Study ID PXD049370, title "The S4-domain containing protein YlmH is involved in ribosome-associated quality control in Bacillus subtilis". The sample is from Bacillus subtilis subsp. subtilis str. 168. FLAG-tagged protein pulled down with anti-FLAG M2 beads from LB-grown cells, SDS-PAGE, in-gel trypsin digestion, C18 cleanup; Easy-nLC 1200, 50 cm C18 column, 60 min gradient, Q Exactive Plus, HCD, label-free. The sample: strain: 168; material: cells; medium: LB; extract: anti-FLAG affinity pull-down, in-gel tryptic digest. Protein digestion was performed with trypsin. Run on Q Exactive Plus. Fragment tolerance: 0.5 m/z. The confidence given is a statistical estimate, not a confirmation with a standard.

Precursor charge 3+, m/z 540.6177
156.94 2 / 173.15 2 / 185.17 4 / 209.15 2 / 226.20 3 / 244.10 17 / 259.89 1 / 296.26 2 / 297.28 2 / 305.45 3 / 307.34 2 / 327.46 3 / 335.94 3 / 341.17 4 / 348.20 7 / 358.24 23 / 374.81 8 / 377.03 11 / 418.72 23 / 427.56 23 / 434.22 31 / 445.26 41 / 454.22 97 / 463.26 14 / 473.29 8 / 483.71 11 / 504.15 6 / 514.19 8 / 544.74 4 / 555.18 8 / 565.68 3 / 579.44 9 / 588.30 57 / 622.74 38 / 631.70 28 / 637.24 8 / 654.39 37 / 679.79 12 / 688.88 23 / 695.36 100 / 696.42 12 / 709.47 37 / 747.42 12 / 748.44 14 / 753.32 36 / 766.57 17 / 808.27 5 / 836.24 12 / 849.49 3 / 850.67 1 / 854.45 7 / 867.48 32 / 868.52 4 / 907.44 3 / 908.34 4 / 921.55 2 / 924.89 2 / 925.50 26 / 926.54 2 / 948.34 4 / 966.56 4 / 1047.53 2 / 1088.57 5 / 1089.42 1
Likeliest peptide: ALNQQVVTAYSSNPK, probability 0.99
PTMs: none
Formula: C70H114N20O24
Precursor error: -0.1 ppm
Bond coverage: 10 of 14
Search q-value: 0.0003
From protein: Putative methyl-accepting chemotaxis protein YoaH (yoaH, C0SP89)
Species: Bacillus subtilis
Explained peaks: b2 at 185.17 | y2-H2O at 226.20 | y2 at 244.10 | y3-NH3 at 341.17 | y6²⁺ at 348.20 | y3 at 358.24 | y7-H2O²⁺ at 374.81 | b7²⁺ at 377.03 | b8-H2O²⁺ at 418.72 | b8²⁺ at 427.56 | y8²⁺ at 434.22 | y4 at 445.26 | b9-H2O²⁺ at 454.22 | b9²⁺ at 463.26 | y9²⁺ at 483.71 | b10²⁺ at 544.74 | b5 at 555.18 | b11-H2O²⁺ at 579.44 | b11²⁺ at 588.30 | b12-H2O²⁺ at 622.74 | b12²⁺ at 631.70 | b6 at 654.39 | b13-H2O²⁺ at 679.79 | b13²⁺ at 688.88 | y6 at 695.36 | y6 iso1 at 696.42 | y13-H2O²⁺ at 709.47 | y7-H2O at 748.44 | b7 at 753.32 | y8-H2O at 849.49 | y8-H2O iso1 at 850.67 | b8 at 854.45 | y8 at 867.48 | y8 iso1 at 868.52 | b9-H2O at 907.44 | b9 at 925.50 | b9 iso1 at 926.54 | y9 at 966.56 | b10 at 1088.57 | b10 iso1 at 1089.42